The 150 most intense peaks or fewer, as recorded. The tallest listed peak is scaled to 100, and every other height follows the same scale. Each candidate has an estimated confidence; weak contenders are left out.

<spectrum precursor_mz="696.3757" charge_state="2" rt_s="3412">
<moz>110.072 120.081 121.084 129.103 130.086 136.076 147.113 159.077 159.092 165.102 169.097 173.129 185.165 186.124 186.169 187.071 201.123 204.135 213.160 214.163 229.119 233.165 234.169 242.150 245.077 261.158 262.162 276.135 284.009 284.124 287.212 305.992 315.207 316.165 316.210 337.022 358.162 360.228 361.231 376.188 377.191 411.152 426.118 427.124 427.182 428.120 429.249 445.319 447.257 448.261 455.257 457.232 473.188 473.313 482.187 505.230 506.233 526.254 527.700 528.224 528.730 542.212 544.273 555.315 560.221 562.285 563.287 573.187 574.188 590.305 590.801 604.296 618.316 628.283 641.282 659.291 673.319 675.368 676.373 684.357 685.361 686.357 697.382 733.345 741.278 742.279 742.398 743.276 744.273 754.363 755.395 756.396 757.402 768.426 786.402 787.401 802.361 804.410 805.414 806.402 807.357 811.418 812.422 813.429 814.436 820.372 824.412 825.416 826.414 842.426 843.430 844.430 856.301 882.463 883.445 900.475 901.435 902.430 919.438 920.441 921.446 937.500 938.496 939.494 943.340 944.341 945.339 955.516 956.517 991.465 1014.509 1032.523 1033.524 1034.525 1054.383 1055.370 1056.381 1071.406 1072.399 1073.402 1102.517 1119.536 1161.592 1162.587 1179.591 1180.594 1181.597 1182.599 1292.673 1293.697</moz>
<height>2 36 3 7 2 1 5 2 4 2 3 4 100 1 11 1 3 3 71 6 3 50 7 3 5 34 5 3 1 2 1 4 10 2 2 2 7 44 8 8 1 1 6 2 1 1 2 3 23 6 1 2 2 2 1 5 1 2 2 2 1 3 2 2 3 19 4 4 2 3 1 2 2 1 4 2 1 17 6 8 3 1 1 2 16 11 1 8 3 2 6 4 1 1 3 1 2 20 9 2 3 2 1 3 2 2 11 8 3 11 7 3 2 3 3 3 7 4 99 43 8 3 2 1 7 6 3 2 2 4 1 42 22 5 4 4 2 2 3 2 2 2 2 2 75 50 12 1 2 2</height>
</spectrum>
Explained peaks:
147.113 y1+ +K
204.135 y2+ +G
261.158 y3+ +G
447.257 y5+ +SV
562.285 y6+ +D
675.368 y7+ +L
804.410 y8+ +E
919.438 y9+ +D
1179.591 y11+ +FI
590.305 y11++
1292.673 y12+ +I
213.160 b2+ +VI
360.228 b3+ +F
473.313 b4+ +I
1032.523 b9+
129.103 y1-H2O+
130.086 y1-NH3+
186.124 y2-H2O+
429.249 y5-H2O+
544.273 y6-H2O+
786.402 y8-H2O+
901.435 y9-H2O+
1014.509 b9-H2O+
185.165 a2+
445.319 a4+
201.123 int(ID-CO)
229.119 int(ID)
245.077 int(DE)
358.162 int(IDE)
376.188 int(FID)
473.188 int(DELD)
505.230 int(FIDE)
120.081 imm(F)
121.084 imm(F) iso1
186.169 a2+ iso1
214.163 b2+ iso1
262.162 y3+ iso1
361.231 b3+ iso1
377.191 int(FID) iso1
448.261 y5+ iso1
506.233 int(FIDE) iso1
563.287 y6+ iso1
590.801 y11++ iso1
676.373 y7+ iso1
787.401 y8-H2O+ iso1
805.414 y8+ iso1
920.441 y9+ iso1
921.446 y9+ iso2
1033.524 b9+ iso1
1034.525 b9+ iso2
1180.594 y11+ iso1
1181.597 y11+ iso2
1182.599 y11+ iso3
Peptide call: VIFIDELDSVGGK (very high, 99%)
Mods: none
Elemental formula: C63H102N14O21
Calculated mass: 1390.7344 Da
Intensity explained: 71%
Measured neutral mass: 1390.737 Da

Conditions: Organism: Homo sapiens. The experiment used HCD for fragmentation.